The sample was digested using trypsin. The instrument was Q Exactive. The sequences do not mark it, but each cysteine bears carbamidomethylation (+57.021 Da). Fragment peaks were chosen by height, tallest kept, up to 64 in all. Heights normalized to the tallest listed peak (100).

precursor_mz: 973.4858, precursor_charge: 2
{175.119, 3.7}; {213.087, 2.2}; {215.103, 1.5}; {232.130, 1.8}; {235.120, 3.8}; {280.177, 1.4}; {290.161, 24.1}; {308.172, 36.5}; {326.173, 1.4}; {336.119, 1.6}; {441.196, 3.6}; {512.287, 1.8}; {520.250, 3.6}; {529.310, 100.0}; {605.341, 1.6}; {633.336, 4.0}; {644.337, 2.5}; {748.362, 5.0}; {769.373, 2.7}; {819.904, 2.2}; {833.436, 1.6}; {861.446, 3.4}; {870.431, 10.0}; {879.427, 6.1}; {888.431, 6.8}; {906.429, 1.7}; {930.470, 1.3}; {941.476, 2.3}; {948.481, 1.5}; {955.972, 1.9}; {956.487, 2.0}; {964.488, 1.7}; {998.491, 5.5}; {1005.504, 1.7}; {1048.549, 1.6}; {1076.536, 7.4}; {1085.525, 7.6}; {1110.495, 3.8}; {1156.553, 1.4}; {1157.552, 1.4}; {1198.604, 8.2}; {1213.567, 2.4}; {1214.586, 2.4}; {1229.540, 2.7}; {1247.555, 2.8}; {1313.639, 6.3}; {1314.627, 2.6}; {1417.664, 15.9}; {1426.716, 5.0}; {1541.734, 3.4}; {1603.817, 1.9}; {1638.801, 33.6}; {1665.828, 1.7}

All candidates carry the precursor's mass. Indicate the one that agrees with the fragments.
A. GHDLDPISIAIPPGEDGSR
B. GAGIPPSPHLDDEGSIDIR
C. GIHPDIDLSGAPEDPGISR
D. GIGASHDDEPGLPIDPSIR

C, peptide GIHPDIDLSGAPEDPGISR. A count of matched b and y ions gives 5 for A, 2 for B, 23 for C and 2 for D.

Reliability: 99%
Peak labels: y1 175.119; PD internal 213.087; HP internal 235.120; a3 280.177; b3-H2O 290.161; b3 308.172; PDI internal 326.173; PDID internal 441.196; y5-NH3 512.287; b5 520.250; y5 529.310; a6 605.341; b6 633.336; y6 644.337; b7 748.362; y16²⁺ 819.904; b8 861.446; y8 870.431; y17-H2O²⁺ 879.427; y17²⁺ 888.431; b9-H2O 930.470; y9 941.476; b9 948.481; prec-H2O²⁺ 964.488; y10 998.491; b10 1005.504; a11 1048.549; b11 1076.536; y11 1085.525; y12 1198.604; y13 1313.639; b14 1417.664; y14 1426.716; y15 1541.734; y16 1638.801